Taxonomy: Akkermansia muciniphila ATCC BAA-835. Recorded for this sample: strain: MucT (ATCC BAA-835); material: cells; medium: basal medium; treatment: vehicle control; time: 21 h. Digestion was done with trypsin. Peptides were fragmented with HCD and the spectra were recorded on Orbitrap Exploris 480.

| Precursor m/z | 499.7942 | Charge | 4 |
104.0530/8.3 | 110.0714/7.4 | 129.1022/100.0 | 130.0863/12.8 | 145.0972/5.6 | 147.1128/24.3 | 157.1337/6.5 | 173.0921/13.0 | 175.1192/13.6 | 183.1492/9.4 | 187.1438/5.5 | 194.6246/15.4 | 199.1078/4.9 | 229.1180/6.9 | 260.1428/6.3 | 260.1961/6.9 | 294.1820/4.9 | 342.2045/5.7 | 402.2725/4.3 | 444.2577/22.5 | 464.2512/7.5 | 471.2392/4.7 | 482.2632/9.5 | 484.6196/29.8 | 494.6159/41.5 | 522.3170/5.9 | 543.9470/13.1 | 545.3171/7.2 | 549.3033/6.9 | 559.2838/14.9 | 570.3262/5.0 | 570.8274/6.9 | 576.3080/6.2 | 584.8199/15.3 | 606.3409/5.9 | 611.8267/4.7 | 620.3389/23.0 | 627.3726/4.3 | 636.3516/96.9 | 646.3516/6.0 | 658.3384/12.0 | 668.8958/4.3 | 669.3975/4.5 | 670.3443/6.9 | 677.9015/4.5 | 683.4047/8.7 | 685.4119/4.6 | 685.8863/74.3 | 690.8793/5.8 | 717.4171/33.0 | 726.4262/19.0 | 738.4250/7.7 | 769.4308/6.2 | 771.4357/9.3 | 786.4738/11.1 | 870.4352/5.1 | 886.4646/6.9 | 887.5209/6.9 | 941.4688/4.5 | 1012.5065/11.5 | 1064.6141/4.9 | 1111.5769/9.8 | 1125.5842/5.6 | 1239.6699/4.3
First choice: MKTALPTIGIRPTIDGRR
Confidence: strong
Close rivals: none close
Mods: none
Molecular formula: C86H154N28O24S
Calculated monoisotopic mass: 1995.1411 Da
Precursor error: +3.3 ppm
Backbone bonds with an ion: 8 of 17
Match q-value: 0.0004
Neutral mass: 1995.148 Da
Order taken from the database: M1-K2, T3-A4, G9-D15, G16-R17
Peak identities: 717.42 = y(13)-H2O^2+; 484.62 = y(13)^3+; 726.43 = y(13)^2+; 194.62 = y(3)^2+; 175.12 = y(1); 130.09 = y(3)^3+; 104.05 = Imm-M; 545.32 = b(5); 570.83 = y(10)^2+; 260.14 = b(2); 522.32 = y(14)^3+; 669.40 = y(12)-H2O^2+ isotope; 677.90 = y(12)^2+; 627.37 = y(11)^2+; 668.90 = y(12)-H2O^2+